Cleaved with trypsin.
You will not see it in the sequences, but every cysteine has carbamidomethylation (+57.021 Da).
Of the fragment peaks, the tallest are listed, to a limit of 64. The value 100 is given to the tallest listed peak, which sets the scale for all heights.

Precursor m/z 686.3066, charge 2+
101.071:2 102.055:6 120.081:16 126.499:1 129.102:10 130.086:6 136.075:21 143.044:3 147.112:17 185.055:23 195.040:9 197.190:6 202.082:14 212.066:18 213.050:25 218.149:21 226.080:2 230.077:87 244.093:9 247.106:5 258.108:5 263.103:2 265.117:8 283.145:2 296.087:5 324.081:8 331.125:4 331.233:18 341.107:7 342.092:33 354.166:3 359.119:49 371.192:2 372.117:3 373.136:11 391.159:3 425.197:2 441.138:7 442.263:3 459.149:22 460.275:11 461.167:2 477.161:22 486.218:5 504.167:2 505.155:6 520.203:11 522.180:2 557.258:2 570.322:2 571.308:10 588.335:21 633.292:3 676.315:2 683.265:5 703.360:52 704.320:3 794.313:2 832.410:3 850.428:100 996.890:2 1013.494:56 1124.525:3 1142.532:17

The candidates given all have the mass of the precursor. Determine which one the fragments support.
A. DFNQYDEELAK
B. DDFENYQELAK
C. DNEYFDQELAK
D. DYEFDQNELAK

The peptide is DNEYFDQELAK (C). Matching b and y ions: 5 for A, 5 for B, 12 for C and 4 for D.

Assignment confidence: 99%
Assigned peaks:
y1 +K 147.11
y2 +A 218.15
y3 +L 331.23
y4 +E 460.28
y5 +Q 588.34
y6 +D 703.36
y7 +F 850.43
y8 +Y 1013.49
y9 +E 1142.53
b2 +DN 230.08
b3 +E 359.12
b4 +Y 522.18
y1-H2O 129.10
y1-NH3 130.09
y4-H2O 442.26
y5-H2O 570.32
y5-NH3 571.31
y7-H2O 832.41
y9-H2O 1124.53
b2-H2O 212.07
b2-NH3 213.05
b3-H2O 341.11
b3-NH3 342.09
b4-H2O 504.17
b4-NH3 505.16
a2 202.08
a3 331.13
int(NE-H2O) 226.08
int(NE) 244.09
int(QE) 258.11
int(FD) 263.10
int(QEL) 371.19
int(DQE) 373.14
int(FDQ) 391.16
int(DQEL) 486.22
int(FDQE) 520.20
imm. Q 101.07
imm. E 102.06
imm. F 120.08
imm. Y 136.08